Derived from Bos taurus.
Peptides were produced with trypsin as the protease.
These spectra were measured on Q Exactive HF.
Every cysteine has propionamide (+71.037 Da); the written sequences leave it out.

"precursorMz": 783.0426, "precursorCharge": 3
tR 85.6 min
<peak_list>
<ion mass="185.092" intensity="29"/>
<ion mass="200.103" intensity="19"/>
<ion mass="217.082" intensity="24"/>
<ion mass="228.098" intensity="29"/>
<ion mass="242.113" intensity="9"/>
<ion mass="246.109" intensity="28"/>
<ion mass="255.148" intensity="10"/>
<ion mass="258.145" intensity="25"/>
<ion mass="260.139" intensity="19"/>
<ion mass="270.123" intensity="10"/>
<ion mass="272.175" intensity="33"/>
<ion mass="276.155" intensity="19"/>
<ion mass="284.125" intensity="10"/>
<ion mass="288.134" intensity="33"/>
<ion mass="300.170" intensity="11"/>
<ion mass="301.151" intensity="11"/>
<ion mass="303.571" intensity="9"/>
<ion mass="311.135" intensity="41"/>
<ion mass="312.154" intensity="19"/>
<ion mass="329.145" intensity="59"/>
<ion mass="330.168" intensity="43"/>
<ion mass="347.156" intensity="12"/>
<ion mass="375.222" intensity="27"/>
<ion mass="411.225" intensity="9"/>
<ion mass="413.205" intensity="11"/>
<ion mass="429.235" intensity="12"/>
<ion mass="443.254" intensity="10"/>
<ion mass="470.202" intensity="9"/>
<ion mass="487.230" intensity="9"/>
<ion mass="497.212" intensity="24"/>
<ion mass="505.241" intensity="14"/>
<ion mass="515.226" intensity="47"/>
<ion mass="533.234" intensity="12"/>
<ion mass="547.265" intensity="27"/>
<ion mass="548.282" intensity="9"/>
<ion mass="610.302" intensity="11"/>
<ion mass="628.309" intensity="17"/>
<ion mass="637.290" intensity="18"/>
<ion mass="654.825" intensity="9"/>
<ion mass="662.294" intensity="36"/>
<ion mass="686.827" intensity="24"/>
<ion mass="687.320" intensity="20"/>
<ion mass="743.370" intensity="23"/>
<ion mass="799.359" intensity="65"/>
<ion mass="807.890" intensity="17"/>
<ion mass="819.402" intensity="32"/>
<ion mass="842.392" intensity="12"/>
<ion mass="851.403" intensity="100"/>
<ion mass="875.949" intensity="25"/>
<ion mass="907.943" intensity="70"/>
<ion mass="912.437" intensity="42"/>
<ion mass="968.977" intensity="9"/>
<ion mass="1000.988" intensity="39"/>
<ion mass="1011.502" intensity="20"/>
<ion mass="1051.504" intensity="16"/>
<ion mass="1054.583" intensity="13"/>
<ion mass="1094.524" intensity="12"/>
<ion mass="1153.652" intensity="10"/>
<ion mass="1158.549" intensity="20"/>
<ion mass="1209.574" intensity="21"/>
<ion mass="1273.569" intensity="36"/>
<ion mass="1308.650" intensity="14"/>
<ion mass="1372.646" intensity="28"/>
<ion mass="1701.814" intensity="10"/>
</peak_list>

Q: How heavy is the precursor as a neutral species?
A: 2346.106 Da; that is (m/z − 1.00728) times 3.

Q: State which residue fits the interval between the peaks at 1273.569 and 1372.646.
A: The gap amounts to 99.077; the matching residue is valine (V) at residue mass 99.068.

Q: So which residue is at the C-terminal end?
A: Lysine, K.

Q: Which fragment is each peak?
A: 217.082 is int(SE), 228.098 is b3-H2O, 246.109 is b3, 258.145 is y2-H2O, 260.139 is int(TW-CO), 270.123 is int(TW-H2O), 272.175 is int(WI-CO), 276.155 is y2, 288.134 is int(TW), 300.170 is int(WI), 312.154 is int(ISE-H2O), 329.145 is b4-H2O, 330.168 is int(ISE), 347.156 is b4, 375.222 is y3, 429.235 is int(SEIV), 505.241 is a5, 515.226 is b5-H2O, 533.234 is b5, 547.265 is y5, 628.309 is b6-H2O, 637.290 is y11(2+), 654.825 is y12-CH4SO(2+), 662.294 is y6, 686.827 is y12(2+), 743.370 is y13(2+), 799.359 is y7, 807.890 is y14(2+), 819.402 is y15-CH4SO(2+), 842.392 is y15-H2O(2+), 851.403 is y15(2+), 875.949 is y16-CH4SO(2+), 907.943 is y16(2+), 912.437 is y8, 1000.988 is y17(2+), 1011.502 is y9, 1051.504 is y18(2+), 1158.549 is y10, 1209.574 is y11-CH4SO, 1273.569 is y11, 1308.650 is y12-CH4SO, 1372.646 is y12, 1701.814 is y15

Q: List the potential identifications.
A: SGTTWISEIVDM(ox)VLHDGDVEK (prob. 0.99)

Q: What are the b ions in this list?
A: b3, b4 and b5.

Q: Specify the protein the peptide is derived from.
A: Sulfotransferase 1B1 (SULT1B1, Q3T0Y3), residues 49 to 69.

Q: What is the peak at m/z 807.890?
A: The peak at m/z 807.890 is assigned to y14(2+), which represents the last 14 residues (EIVDMVLHDGDVEK), charge 2+.